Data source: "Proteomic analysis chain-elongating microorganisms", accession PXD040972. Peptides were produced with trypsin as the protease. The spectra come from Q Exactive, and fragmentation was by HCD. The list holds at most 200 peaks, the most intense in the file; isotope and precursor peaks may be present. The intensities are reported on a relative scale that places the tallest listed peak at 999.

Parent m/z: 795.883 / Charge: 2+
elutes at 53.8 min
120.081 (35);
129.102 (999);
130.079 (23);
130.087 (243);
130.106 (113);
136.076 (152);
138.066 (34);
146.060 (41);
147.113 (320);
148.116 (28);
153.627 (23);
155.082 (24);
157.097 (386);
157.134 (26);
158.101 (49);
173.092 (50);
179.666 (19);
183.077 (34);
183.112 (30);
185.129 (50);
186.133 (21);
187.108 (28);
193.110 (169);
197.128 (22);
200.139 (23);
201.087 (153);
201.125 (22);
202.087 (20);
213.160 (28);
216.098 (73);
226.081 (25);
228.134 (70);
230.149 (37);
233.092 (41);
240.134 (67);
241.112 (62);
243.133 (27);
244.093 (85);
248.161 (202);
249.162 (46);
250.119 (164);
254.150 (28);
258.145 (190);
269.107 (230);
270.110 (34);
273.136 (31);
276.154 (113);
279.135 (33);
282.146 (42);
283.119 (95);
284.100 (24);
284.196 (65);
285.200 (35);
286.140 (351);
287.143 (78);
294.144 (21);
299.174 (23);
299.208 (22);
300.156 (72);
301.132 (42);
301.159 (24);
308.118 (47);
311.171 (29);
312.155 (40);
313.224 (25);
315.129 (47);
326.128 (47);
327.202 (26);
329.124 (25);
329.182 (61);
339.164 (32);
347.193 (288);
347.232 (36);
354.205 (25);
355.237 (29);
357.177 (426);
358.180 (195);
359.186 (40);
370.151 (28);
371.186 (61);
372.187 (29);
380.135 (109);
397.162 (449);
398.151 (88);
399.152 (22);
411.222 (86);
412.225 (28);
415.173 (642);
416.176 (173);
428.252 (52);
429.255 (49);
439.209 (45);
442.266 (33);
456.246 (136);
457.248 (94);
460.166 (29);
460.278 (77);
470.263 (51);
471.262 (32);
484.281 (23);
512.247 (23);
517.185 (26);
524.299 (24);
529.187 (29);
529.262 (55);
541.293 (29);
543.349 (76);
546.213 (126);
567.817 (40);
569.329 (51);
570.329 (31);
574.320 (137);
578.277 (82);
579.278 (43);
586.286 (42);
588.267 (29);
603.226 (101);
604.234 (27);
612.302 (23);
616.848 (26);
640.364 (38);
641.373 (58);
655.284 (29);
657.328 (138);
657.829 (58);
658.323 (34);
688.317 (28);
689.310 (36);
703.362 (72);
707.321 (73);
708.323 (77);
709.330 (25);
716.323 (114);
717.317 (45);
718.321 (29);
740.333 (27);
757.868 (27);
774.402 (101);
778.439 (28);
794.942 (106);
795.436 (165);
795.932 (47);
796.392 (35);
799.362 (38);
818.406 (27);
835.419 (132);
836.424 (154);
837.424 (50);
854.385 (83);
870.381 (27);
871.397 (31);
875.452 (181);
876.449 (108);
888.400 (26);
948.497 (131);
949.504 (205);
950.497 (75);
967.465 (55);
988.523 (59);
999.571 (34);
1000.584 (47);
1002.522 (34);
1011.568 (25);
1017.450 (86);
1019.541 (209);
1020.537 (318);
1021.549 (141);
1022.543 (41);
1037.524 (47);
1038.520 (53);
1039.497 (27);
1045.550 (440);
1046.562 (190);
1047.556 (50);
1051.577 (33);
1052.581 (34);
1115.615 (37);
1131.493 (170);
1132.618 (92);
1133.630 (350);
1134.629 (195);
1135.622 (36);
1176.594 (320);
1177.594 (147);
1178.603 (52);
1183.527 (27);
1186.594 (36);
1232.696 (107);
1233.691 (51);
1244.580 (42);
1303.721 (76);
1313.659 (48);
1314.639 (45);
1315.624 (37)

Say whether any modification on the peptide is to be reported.
Modifications to report: none.

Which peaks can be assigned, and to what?
147.113  y1
276.154  y2
347.193  y3
460.278  y4
574.320  y5
703.362  y6
774.402  y7
875.452  y8
988.523  y9
1045.550  y10
1176.594  y11
1313.659  y12
657.328  y12(2+)
415.173  b3
546.213  b4
603.226  b5
716.323  b6
888.400  b8
1017.450  b9
1131.493  b10
1244.580  b11
1315.624  b12
129.102  y1-18
130.087  y1-17
258.145  y2-18
329.182  y3-18
442.266  y4-18
397.162  b3-18
398.151  b3-17
529.187  b4-17
799.362  b7-18
870.381  b8-18
250.119  a2
299.174  int(NIA)
315.129  int(AEN)
326.128  int(HMG)
339.164  int(ENI-18)
357.177  int(ENI)
416.176  int(TAEN)
136.076  immonium Y
130.106  y1-18 M+1
148.116  y1 M+1
358.180  int(ENI) M+1
359.186  int(ENI) M+2
399.152  b3-17 M+1
604.234  b5 M+1
657.829  y12(2+) M+1
876.449  y8 M+1
1046.562  y10 M+1
1177.594  y11 M+1
1178.603  y11 M+2

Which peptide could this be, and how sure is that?
NYHMGITAENIAEK (99%)

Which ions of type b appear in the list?
b3, b4, b5, b6, b8, b9, b10, b11 and b12.

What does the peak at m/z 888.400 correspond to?
m/z 888.400 represents b8, namely the first 8 residues (NYHMGITA), charge 1+.

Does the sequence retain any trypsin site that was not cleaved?
Zero.